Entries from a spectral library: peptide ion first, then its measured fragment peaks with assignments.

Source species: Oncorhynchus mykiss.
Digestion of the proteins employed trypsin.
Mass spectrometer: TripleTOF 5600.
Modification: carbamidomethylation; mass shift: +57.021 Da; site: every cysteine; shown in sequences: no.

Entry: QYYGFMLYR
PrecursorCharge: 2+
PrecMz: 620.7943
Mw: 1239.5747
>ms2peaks
(212.104, 12%)
(215.103, 12%)
(215.140, 12%)
(216.105, 12%)
(243.129, 17%)
(246.126, 29%)
(247.104, 23%)
(254.095, 12%)
(264.140, 12%)
(268.078, 12%)
(269.112, 23%)
(274.124, 35%)
(287.148, 12%)
(299.135, 23%)
(356.207, 12%)
(372.175, 12%)
(405.181, 12%)
(438.160, 21%) [b3-NH3]
(451.256, 29%)
(486.258, 17%)
(495.178, 17%) [b4-NH3]
(559.343, 17%)
(561.308, 23%)
(582.308, 30%) [y4]
(611.796, 35%) [parent-H2O²⁺]
(612.310, 17%)
(618.350, 17%)
(729.373, 45%) [y5]
(747.416, 18%)
(751.848, 12%)
(762.294, 12%)
(786.400, 82%) [y6]
(794.470, 18%)
(832.445, 18%)
(892.442, 47%)
(902.482, 17%)
(927.455, 17%)
(942.469, 17%)
(949.461, 100%) [y7]
(950.480, 41%)
(958.580, 12%)
(967.414, 17%)
(978.397, 12%)
(982.545, 12%)
(983.604, 17%)
(1026.586, 12%)
(1039.512, 12%)
(1112.517, 17%) [y8]
(1195.599, 12%)
(1302.578, 6%)
(1302.634, 6%)
(1477.801, 6%)
$$$$
Probability correct: 0.99